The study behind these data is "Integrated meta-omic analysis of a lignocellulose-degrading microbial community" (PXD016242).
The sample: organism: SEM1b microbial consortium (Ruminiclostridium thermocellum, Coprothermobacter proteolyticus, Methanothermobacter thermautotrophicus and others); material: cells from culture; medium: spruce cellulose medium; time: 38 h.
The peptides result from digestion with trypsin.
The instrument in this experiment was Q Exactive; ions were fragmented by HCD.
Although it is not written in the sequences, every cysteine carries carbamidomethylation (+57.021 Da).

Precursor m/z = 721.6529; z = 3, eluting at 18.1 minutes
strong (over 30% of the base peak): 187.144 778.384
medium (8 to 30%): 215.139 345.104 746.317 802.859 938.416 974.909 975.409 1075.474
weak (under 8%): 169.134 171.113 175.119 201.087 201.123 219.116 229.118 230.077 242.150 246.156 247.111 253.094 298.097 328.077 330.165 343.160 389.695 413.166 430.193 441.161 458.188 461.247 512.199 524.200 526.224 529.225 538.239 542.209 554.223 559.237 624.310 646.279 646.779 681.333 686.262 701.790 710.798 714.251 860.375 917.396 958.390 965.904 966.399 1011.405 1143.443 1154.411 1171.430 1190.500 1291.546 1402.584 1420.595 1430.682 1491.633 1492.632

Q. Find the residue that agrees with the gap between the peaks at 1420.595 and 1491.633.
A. It works out to 71.038, which fits alanine (A) (residue mass 71.037).

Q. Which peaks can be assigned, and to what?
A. 175.12 is y1 | 187.14 is a2 | 201.09 is int(AE) | 201.12 is int(ID-CO) | 215.14 is b2 | 229.12 is int(ID) | 230.08 is int(DN) | 246.16 is y2 | 253.09 is int(DH) | 298.10 is int(HC) | 330.17 is b3 | 343.16 is int(IDN) | 345.10 is int(DND) | 389.70 is y8^2 | 458.19 is int(IDND) | 461.25 is y5 | 538.24 is y10^2 | 542.21 is b5-NH3 | 559.24 is b5 | 624.31 is y6 | 646.28 is y12^2 | 646.78 is y12^2+i | 681.33 is y7 | 701.79 is y13-H2O^2 | 710.80 is y13^2 | 746.32 is y14^2 | 778.38 is y8 | 802.86 is y15^2 | 860.38 is y16^2 | 917.40 is y17^2 | 938.42 is y9 | 965.90 is y18-H2O^2 | 966.40 is y18-NH3^2 | 974.91 is y18^2 | 975.41 is y18^2+i | 1075.47 is y10 | 1190.50 is y11 | 1291.55 is y12 | 1402.58 is y13-H2O | 1420.60 is y13 | 1491.63 is y14 | 1492.63 is y14+i

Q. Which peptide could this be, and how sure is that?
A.
* TIDNDLAETDHCPGYGSAAR (0.99)

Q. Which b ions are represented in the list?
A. b2, b3 and b5.

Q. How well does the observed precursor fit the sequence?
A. Theory gives m/z 721.6518; the error is then +1.6 ppm.

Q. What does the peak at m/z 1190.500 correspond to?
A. That's y11 at m/z 1190.500, in other words the last 11 residues (DHCPGYGSAAR), charge 1+.